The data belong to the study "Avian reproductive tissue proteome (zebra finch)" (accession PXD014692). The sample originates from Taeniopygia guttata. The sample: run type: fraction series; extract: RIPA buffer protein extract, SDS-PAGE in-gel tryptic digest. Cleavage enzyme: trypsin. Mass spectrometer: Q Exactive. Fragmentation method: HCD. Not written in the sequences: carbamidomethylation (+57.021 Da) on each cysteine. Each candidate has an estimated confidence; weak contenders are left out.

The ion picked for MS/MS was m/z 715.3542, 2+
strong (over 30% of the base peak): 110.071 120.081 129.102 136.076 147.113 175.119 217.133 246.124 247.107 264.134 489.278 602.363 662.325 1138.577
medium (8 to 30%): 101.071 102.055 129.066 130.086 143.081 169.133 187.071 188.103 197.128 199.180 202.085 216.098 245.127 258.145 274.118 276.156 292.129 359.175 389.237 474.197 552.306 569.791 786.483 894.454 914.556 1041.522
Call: QYPFNDLYLEK (confidence 0.99)
Mods: none | Molecular formula: C68H96N14O20 | Bond coverage: 7 of 10 | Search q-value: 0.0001
Ion assignments: 101.071 -> a1, 102.055 -> Imm-E, 120.081 -> Imm-F, 129.102 -> y1-H2O, 130.086 -> y1-NH3, 136.076 -> Imm-Y, 147.113 -> y1, 217.133 -> int. PF-CO, 245.127 -> int. PF, 258.145 -> y2-H2O, 264.134 -> a2, 274.118 -> b2-H2O, 276.156 -> y2, 292.129 -> b2, 389.237 -> y3, 474.197 -> int. PFND, 552.306 -> y4, 569.791 -> y9++, 894.454 -> y7, 1041.522 -> y8, 1138.577 -> y9